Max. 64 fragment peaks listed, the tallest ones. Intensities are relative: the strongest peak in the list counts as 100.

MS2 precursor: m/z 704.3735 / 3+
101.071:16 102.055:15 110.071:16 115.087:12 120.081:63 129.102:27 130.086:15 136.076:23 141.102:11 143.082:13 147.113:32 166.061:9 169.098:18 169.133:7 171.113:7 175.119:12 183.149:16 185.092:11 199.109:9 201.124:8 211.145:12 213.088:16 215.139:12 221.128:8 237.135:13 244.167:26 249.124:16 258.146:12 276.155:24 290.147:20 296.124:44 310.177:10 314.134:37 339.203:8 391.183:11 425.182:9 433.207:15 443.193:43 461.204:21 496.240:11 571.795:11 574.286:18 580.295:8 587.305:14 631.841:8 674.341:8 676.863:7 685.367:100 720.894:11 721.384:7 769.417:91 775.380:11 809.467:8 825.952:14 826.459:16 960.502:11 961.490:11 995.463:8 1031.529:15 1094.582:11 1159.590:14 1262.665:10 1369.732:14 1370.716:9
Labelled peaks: 147.113: y1 +K | 276.155: y2 +E | 391.183: y3 +D | 587.305: y5 +PV | 674.341: y6 +S | 775.380: y7 +T | 960.502: y8 +K(+57.02) | 1031.529: y9 +A | 1159.590: y10 +Q | 580.295: y10^2+ | 1369.732: y12 +PI | 685.367: y12^2+ | 720.894: y13^2+ +A | 769.417: y14^2+ +P | 825.952: y15^2+ +I | 213.088: b2 +DP | 314.134: b3 +T | 461.204: b4 +F | 574.286: b5 +I | 129.102: y1-H2O | 130.086: y1-NH3 | 258.146: y2-H2O | 571.795: y10-NH3^2+ | 676.863: y12-NH3^2+ | 296.124: b3-H2O | 443.193: b4-H2O | 185.092: a2 | 433.207: a4 | 141.102: int PA-CO | 169.098: int PA | 171.113: int PT-CO | 183.149: int IP-CO | 199.109: int PT | 211.145: int IP | 221.128: int TF-CO | 249.124: int TF | 339.203: int PIQ | 101.071: Imm-Q | 102.055: Imm-E | 120.081: Imm-F | 826.459: y15^2+ iso1
Candidate sequences:
- DPTFIPAPIQAK(+57.02)TSPVDEK	0.90
Modified residues: carbamidomethylation on K12
Chemical formula: C95H151N23O31
Bond coverage: 15 of 18
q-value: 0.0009
Species: Homo sapiens
Order not shown by the fragments: D1-P2, P8-I9, P15-V16

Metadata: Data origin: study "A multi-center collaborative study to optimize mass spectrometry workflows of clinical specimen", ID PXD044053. The sample was obtained from Homo sapiens. The peptides result from digestion with trypsin. Fragmentation by HCD.